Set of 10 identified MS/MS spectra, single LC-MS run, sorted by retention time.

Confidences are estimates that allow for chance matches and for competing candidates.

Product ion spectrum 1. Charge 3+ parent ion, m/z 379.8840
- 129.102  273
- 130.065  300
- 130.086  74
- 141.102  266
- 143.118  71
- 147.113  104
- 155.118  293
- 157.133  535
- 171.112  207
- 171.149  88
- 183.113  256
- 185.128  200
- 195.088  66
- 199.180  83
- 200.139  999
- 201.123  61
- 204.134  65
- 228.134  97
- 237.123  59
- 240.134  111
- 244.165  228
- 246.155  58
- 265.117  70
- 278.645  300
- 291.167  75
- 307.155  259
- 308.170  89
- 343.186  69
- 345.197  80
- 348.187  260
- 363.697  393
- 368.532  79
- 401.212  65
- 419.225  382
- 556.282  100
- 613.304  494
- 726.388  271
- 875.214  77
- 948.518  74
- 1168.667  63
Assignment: NIALLGHAGSGK, confident
Source protein: Elongation factor G (fusA, A0A2K8UCW1)
Ions assigned:
- 129.102  273 (y1-H2O)
- 130.065  300 (n/a)
- 130.086  74 (y1-NH3)
- 141.102  266 (n/a)
- 143.118  71 (internal LG-CO)
- 147.113  104 (y1)
- 155.118  293 (n/a)
- 157.133  535 (internal IA-CO)
- 171.112  207 (internal LG)
- 171.149  88 (n/a)
- 183.113  256 (n/a)
- 185.128  200 (internal IA)
- 195.088  66 (internal GH)
- 199.180  83 (n/a)
- 200.139  999 (a2)
- 201.123  61 (n/a)
- 204.134  65 (y2)
- 228.134  97 (b2)
- 237.123  59 (n/a)
- 240.134  111 (n/a)
- 244.165  228 (n/a)
- 246.155  58 (n/a)
- 265.117  70 (n/a)
- 278.645  300 (y6 2+)
- 291.167  75 (y3)
- 307.155  259 (y7 2+)
- 308.170  89 (internal LGH)
- 343.186  69 (n/a)
- 345.197  80 (n/a)
- 348.187  260 (y4)
- 363.697  393 (y8 2+)
- 368.532  79 (n/a)
- 401.212  65 (y5-H2O)
- 419.225  382 (y5)
- 556.282  100 (y6)
- 613.304  494 (y7)
- 726.388  271 (y8)
- 875.214  77 (n/a)
- 948.518  74 (n/a)
- 1168.667  63 (n/a)

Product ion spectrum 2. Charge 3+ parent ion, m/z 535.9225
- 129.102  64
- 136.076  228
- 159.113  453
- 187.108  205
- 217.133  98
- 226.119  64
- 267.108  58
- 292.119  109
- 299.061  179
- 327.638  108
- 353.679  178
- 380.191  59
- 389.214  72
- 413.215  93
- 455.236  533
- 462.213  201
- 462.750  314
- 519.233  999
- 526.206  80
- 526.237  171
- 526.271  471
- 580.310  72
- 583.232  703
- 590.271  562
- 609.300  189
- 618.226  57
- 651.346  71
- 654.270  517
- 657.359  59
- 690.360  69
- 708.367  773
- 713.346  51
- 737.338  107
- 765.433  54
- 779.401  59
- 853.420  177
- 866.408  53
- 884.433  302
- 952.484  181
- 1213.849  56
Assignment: VTIHEAGPFAGGM[Oxidation]M[Oxidation]R, probable
Source protein: Glutamate synthase (THSYN_07090, A0A2K8U5A5)
Ions assigned:
- 129.102  64 (n/a)
- 136.076  228 (n/a)
- 159.113  453 (n/a)
- 187.108  205 (n/a)
- 217.133  98 (b4-H2O 2+)
- 226.119  64 (internal AGP)
- 267.108  58 (n/a)
- 292.119  109 (y5 2+)
- 299.061  179 (n/a)
- 327.638  108 (y6 2+)
- 353.679  178 (n/a)
- 380.191  59 (internal IHE)
- 389.214  72 (n/a)
- 413.215  93 (n/a)
- 455.236  533 (n/a)
- 462.213  201 (y4-CH4SO)
- 462.750  314 (n/a)
- 519.233  999 (y5-CH4SO)
- 526.206  80 (y4)
- 526.237  171 (n/a)
- 526.271  471 (n/a)
- 580.310  72 (b5)
- 583.232  703 (y5)
- 590.271  562 (y6-CH4SO)
- 609.300  189 (n/a)
- 618.226  57 (n/a)
- 651.346  71 (b6)
- 654.270  517 (y6)
- 657.359  59 (n/a)
- 690.360  69 (b7-H2O)
- 708.367  773 (b7)
- 713.346  51 (n/a)
- 737.338  107 (y7-CH4SO)
- 765.433  54 (n/a)
- 779.401  59 (n/a)
- 853.420  177 (n/a)
- 866.408  53 (n/a)
- 884.433  302 (n/a)
- 952.484  181 (b9)
- 1213.849  56 (n/a)

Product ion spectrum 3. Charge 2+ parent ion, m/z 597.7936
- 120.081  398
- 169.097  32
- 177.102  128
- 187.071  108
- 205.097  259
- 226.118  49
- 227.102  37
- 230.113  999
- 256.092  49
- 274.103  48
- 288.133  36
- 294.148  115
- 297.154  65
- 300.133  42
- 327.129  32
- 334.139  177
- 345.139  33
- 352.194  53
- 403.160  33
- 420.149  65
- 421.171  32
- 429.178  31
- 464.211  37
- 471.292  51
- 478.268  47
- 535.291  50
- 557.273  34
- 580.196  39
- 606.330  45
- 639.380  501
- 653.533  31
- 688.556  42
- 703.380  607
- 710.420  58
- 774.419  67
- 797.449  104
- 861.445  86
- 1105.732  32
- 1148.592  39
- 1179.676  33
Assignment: FGESAPAGALM[Oxidation]K, confident
Source protein: Transketolase (THSYN_04815, A0A2K8U430)
Ions assigned:
- 120.081  398 (imm F)
- 169.097  32 (internal AP)
- 177.102  128 (a2)
- 187.071  108 (internal GE)
- 205.097  259 (b2)
- 226.118  49 (internal PAG)
- 227.102  37 (n/a)
- 230.113  999 (n/a)
- 256.092  49 (internal GES-H2O)
- 274.103  48 (internal GES)
- 288.133  36 (n/a)
- 294.148  115 (y2)
- 297.154  65 (internal APAG)
- 300.133  42 (n/a)
- 327.129  32 (n/a)
- 334.139  177 (b3)
- 345.139  33 (internal GESA)
- 352.194  53 (y7 2+)
- 403.160  33 (b4-H2O)
- 420.149  65 (n/a)
- 421.171  32 (b4)
- 429.178  31 (n/a)
- 464.211  37 (n/a)
- 471.292  51 (y5-CH4SO)
- 478.268  47 (y4)
- 535.291  50 (y5)
- 557.273  34 (internal PAGALM[Oxidation])
- 580.196  39 (n/a)
- 606.330  45 (y6)
- 639.380  501 (y7-CH4SO)
- 653.533  31 (n/a)
- 688.556  42 (n/a)
- 703.380  607 (y7)
- 710.420  58 (y8-CH4SO)
- 774.419  67 (y8)
- 797.449  104 (y9-CH4SO)
- 861.445  86 (y9)
- 1105.732  32 (n/a)
- 1148.592  39 (n/a)
- 1179.676  33 (n/a)

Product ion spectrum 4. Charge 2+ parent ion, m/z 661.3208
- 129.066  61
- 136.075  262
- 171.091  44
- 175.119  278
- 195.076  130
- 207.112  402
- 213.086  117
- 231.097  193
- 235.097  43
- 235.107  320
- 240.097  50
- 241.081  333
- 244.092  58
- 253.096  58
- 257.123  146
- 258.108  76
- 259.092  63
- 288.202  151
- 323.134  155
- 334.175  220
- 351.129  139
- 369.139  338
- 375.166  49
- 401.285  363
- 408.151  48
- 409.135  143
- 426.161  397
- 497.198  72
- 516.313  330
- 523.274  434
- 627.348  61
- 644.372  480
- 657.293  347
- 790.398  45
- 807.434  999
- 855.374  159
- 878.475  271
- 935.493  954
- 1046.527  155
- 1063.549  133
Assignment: EEQGAYQDLIR, confident
Source protein: Poly(3-hydroxyalkanoate) polymerase subunit PhaE (THSYN_06905, A0A2K8UGH2)
Ions assigned:
- 129.066  61 (internal GA)
- 136.075  262 (imm Y)
- 171.091  44 (n/a)
- 175.119  278 (y1)
- 195.076  130 (n/a)
- 207.112  402 (internal AY-CO)
- 213.086  117 (n/a)
- 231.097  193 (a2)
- 235.097  43 (n/a)
- 235.107  320 (internal AY)
- 240.097  50 (internal EQ-H2O)
- 241.081  333 (b2-H2O)
- 244.092  58 (internal QD)
- 253.096  58 (n/a)
- 257.123  146 (internal QGA)
- 258.108  76 (internal EQ)
- 259.092  63 (b2)
- 288.202  151 (y2)
- 323.134  155 (n/a)
- 334.175  220 (n/a)
- 351.129  139 (n/a)
- 369.139  338 (b3-H2O)
- 375.166  49 (n/a)
- 401.285  363 (y3)
- 408.151  48 (n/a)
- 409.135  143 (n/a)
- 426.161  397 (b4-H2O)
- 497.198  72 (b5-H2O)
- 516.313  330 (y4)
- 523.274  434 (y9-H2O 2+)
- 627.348  61 (y5-NH3)
- 644.372  480 (y5)
- 657.293  347 (n/a)
- 790.398  45 (n/a)
- 807.434  999 (y6)
- 855.374  159 (n/a)
- 878.475  271 (y7)
- 935.493  954 (y8)
- 1046.527  155 (y9-NH3)
- 1063.549  133 (y9)

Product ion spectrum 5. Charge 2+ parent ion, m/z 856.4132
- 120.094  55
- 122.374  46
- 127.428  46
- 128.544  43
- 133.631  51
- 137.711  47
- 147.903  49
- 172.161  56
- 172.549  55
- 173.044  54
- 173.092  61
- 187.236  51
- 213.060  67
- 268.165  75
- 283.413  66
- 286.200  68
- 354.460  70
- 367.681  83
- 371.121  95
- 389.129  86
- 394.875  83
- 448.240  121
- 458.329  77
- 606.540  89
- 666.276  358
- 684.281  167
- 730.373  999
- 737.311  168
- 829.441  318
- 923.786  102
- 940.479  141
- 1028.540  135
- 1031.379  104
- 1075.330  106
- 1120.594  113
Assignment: [Gln->pyro-Glu]-QAIDGDTAQVGPQTAEK, probable
Source protein: Electron transfer flavoprotein subunit beta (THSYN_13015, A0A2K8U874)
Ions assigned:
- 120.094  55 (n/a)
- 122.374  46 (n/a)
- 127.428  46 (n/a)
- 128.544  43 (n/a)
- 133.631  51 (n/a)
- 137.711  47 (n/a)
- 147.903  49 (n/a)
- 172.161  56 (n/a)
- 172.549  55 (n/a)
- 173.044  54 (n/a)
- 173.092  61 (internal TA)
- 187.236  51 (n/a)
- 213.060  67 (n/a)
- 268.165  75 (a3)
- 283.413  66 (n/a)
- 286.200  68 (n/a)
- 354.460  70 (n/a)
- 367.681  83 (n/a)
- 371.121  95 (n/a)
- 389.129  86 (internal DGDT)
- 394.875  83 (n/a)
- 448.240  121 (y4)
- 458.329  77 (n/a)
- 606.540  89 (n/a)
- 666.276  358 (b7-H2O)
- 684.281  167 (b7)
- 730.373  999 (y7)
- 737.311  168 (b8-H2O)
- 829.441  318 (y8)
- 923.786  102 (n/a)
- 940.479  141 (y9-NH3)
- 1028.540  135 (y10)
- 1031.379  104 (n/a)
- 1075.330  106 (n/a)
- 1120.594  113 (n/a)

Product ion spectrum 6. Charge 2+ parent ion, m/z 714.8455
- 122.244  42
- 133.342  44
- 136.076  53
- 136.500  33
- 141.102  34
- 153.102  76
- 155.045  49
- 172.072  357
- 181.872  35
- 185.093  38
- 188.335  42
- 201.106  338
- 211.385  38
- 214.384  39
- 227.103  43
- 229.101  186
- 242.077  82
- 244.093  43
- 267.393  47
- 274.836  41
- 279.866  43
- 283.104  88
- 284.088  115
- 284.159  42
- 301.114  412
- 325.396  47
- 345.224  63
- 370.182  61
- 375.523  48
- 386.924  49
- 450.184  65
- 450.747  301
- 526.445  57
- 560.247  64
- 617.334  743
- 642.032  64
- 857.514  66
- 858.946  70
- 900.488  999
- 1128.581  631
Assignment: NGEPMPSVPEMIK, probable
Source protein: Maltodextrin-binding protein (THSYN_00300, A0A2K8U1U8)
Ions assigned:
- 122.244  42 (n/a)
- 133.342  44 (n/a)
- 136.076  53 (n/a)
- 136.500  33 (n/a)
- 141.102  34 (n/a)
- 153.102  76 (n/a)
- 155.045  49 (b2-NH3)
- 172.072  357 (b2)
- 181.872  35 (n/a)
- 185.093  38 (internal PS)
- 188.335  42 (n/a)
- 201.106  338 (internal PM-CO)
- 211.385  38 (n/a)
- 214.384  39 (n/a)
- 227.103  43 (internal EP)
- 229.101  186 (internal PM)
- 242.077  82 (n/a)
- 244.093  43 (n/a)
- 267.393  47 (n/a)
- 274.836  41 (n/a)
- 279.866  43 (n/a)
- 283.104  88 (b3-H2O)
- 284.088  115 (b3-NH3)
- 284.159  42 (internal PSV)
- 301.114  412 (b3)
- 325.396  47 (n/a)
- 345.224  63 (n/a)
- 370.182  61 (n/a)
- 375.523  48 (n/a)
- 386.924  49 (n/a)
- 450.184  65 (n/a)
- 450.747  301 (y8 2+)
- 526.445  57 (n/a)
- 560.247  64 (n/a)
- 617.334  743 (y5)
- 642.032  64 (n/a)
- 857.514  66 (n/a)
- 858.946  70 (n/a)
- 900.488  999 (y8)
- 1128.581  631 (y10)

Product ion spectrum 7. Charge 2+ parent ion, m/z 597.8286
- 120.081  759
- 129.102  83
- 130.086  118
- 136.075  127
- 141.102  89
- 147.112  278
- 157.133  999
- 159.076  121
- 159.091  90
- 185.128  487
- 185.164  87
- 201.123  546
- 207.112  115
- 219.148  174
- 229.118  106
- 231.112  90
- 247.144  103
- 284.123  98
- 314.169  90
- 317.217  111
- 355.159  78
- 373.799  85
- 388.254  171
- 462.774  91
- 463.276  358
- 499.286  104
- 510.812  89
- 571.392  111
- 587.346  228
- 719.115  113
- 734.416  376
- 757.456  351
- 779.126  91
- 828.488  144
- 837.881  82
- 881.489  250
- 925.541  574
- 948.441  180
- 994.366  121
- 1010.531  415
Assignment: AIEFFAQAGIK, confident
Source protein: Dinitrogenase iron-molybdenum cofactor biosynthesis protein (THSYN_19120, A0A2K8UB87)
Ions assigned:
- 120.081  759 (imm F)
- 129.102  83 (y1-H2O)
- 130.086  118 (y1-NH3)
- 136.075  127 (n/a)
- 141.102  89 (n/a)
- 147.112  278 (y1)
- 157.133  999 (a2)
- 159.076  121 (n/a)
- 159.091  90 (n/a)
- 185.128  487 (b2)
- 185.164  87 (n/a)
- 201.123  546 (n/a)
- 207.112  115 (n/a)
- 219.148  174 (n/a)
- 229.118  106 (n/a)
- 231.112  90 (n/a)
- 247.144  103 (n/a)
- 284.123  98 (n/a)
- 314.169  90 (b3)
- 317.217  111 (y3)
- 355.159  78 (n/a)
- 373.799  85 (n/a)
- 388.254  171 (y4)
- 462.774  91 (n/a)
- 463.276  358 (n/a)
- 499.286  104 (y5-NH3)
- 510.812  89 (n/a)
- 571.392  111 (n/a)
- 587.346  228 (y6)
- 719.115  113 (n/a)
- 734.416  376 (y7)
- 757.456  351 (n/a)
- 779.126  91 (n/a)
- 828.488  144 (n/a)
- 837.881  82 (n/a)
- 881.489  250 (y8)
- 925.541  574 (n/a)
- 948.441  180 (n/a)
- 994.366  121 (n/a)
- 1010.531  415 (y9)

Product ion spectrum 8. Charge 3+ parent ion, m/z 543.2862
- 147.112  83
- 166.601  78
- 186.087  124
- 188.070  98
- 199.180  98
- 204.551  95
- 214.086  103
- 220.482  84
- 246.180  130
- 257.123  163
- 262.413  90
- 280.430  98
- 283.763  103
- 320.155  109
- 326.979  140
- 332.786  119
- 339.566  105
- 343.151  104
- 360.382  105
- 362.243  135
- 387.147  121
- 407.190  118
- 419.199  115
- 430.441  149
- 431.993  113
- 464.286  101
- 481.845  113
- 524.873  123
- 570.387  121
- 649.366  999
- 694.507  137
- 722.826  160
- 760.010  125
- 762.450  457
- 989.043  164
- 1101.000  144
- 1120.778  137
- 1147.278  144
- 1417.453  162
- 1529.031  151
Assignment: FM[Oxidation]EEVTLLGQAFVK, probable
Source protein: Elongation factor Ts (tsf, A0A2K8UCL3)
Ions assigned:
- 147.112  83 (y1)
- 166.601  78 (n/a)
- 186.087  124 (n/a)
- 188.070  98 (n/a)
- 199.180  98 (n/a)
- 204.551  95 (n/a)
- 214.086  103 (n/a)
- 220.482  84 (n/a)
- 246.180  130 (y2)
- 257.123  163 (internal GQA)
- 262.413  90 (n/a)
- 280.430  98 (n/a)
- 283.763  103 (n/a)
- 320.155  109 (n/a)
- 326.979  140 (n/a)
- 332.786  119 (n/a)
- 339.566  105 (n/a)
- 343.151  104 (n/a)
- 360.382  105 (n/a)
- 362.243  135 (n/a)
- 387.147  121 (n/a)
- 407.190  118 (n/a)
- 419.199  115 (n/a)
- 430.441  149 (n/a)
- 431.993  113 (n/a)
- 464.286  101 (y4)
- 481.845  113 (n/a)
- 524.873  123 (n/a)
- 570.387  121 (n/a)
- 649.366  999 (y6)
- 694.507  137 (n/a)
- 722.826  160 (n/a)
- 760.010  125 (n/a)
- 762.450  457 (y7)
- 989.043  164 (n/a)
- 1101.000  144 (n/a)
- 1120.778  137 (n/a)
- 1147.278  144 (n/a)
- 1417.453  162 (n/a)
- 1529.031  151 (n/a)

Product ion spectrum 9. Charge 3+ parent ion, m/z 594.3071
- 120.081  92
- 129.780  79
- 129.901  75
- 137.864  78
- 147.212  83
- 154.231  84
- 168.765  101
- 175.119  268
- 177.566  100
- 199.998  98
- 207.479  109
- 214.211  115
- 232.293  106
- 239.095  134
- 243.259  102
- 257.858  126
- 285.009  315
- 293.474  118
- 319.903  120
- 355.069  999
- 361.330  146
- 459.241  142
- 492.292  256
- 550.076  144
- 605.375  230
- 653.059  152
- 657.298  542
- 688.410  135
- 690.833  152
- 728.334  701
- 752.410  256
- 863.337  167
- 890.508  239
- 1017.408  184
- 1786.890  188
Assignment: HGFSIDAVTTM[Oxidation]LFAVR, probable
Source protein: SHOCT domain-containing protein (THSYN_26850, A0A2K8UF56)
Ions assigned:
- 120.081  92 (imm F)
- 129.780  79 (n/a)
- 129.901  75 (n/a)
- 137.864  78 (n/a)
- 147.212  83 (n/a)
- 154.231  84 (n/a)
- 168.765  101 (n/a)
- 175.119  268 (y1)
- 177.566  100 (n/a)
- 199.998  98 (n/a)
- 207.479  109 (n/a)
- 214.211  115 (n/a)
- 232.293  106 (n/a)
- 239.095  134 (n/a)
- 243.259  102 (n/a)
- 257.858  126 (n/a)
- 285.009  315 (n/a)
- 293.474  118 (n/a)
- 319.903  120 (n/a)
- 355.069  999 (n/a)
- 361.330  146 (n/a)
- 459.241  142 (n/a)
- 492.292  256 (y4)
- 550.076  144 (n/a)
- 605.375  230 (y5)
- 653.059  152 (n/a)
- 657.298  542 (b6)
- 688.410  135 (y6-CH4SO)
- 690.833  152 (n/a)
- 728.334  701 (b7)
- 752.410  256 (y6)
- 863.337  167 (n/a)
- 890.508  239 (y8-CH4SO)
- 1017.408  184 (n/a)
- 1786.890  188 (n/a)

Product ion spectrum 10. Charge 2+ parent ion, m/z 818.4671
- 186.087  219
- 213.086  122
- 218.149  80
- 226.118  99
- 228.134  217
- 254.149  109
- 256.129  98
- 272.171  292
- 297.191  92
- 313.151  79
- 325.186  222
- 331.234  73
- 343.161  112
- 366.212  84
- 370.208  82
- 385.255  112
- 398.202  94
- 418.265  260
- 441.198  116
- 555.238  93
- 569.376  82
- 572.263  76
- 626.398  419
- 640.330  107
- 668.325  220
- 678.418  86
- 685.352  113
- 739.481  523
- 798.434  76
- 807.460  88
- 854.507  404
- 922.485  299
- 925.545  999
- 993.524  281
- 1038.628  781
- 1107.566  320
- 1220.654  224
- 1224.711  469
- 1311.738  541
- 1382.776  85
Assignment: VGPASWLADLGALLPR, confident
Source protein: OmpA-like domain-containing protein (THSYN_24610, A0A2K8UEA5)
Ions assigned:
- 186.087  219 (n/a)
- 213.086  122 (n/a)
- 218.149  80 (n/a)
- 226.118  99 (internal GPA)
- 228.134  217 (n/a)
- 254.149  109 (b3)
- 256.129  98 (internal PAS)
- 272.171  292 (y2)
- 297.191  92 (a4)
- 313.151  79 (internal GPAS)
- 325.186  222 (b4)
- 331.234  73 (n/a)
- 343.161  112 (n/a)
- 366.212  84 (n/a)
- 370.208  82 (n/a)
- 385.255  112 (y3)
- 398.202  94 (n/a)
- 418.265  260 (n/a)
- 441.198  116 (n/a)
- 555.238  93 (n/a)
- 569.376  82 (y5)
- 572.263  76 (n/a)
- 626.398  419 (y6)
- 640.330  107 (n/a)
- 668.325  220 (n/a)
- 678.418  86 (n/a)
- 685.352  113 (n/a)
- 739.481  523 (y7)
- 798.434  76 (n/a)
- 807.460  88 (n/a)
- 854.507  404 (y8)
- 922.485  299 (n/a)
- 925.545  999 (y9)
- 993.524  281 (n/a)
- 1038.628  781 (y10)
- 1107.566  320 (n/a)
- 1220.654  224 (n/a)
- 1224.711  469 (y11)
- 1311.738  541 (y12)
- 1382.776  85 (y13)

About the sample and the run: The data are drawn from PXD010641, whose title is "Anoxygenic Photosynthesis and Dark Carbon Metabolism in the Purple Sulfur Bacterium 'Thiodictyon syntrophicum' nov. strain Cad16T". The biological material was derived from Candidatus Thiodictyon syntrophicum str. Cad16. Purple sulfur bacterium str. Cad16T cultures were incubated in dialysis bags in the Lake Cadagno chemocline for three months. Samples were taken during day (light) and night (dark) to compare the proteome by label-free quantitative proteomics. Proteins were digested with trypsin. Precursors were fragmented using HCD; instrument: Q Exactive.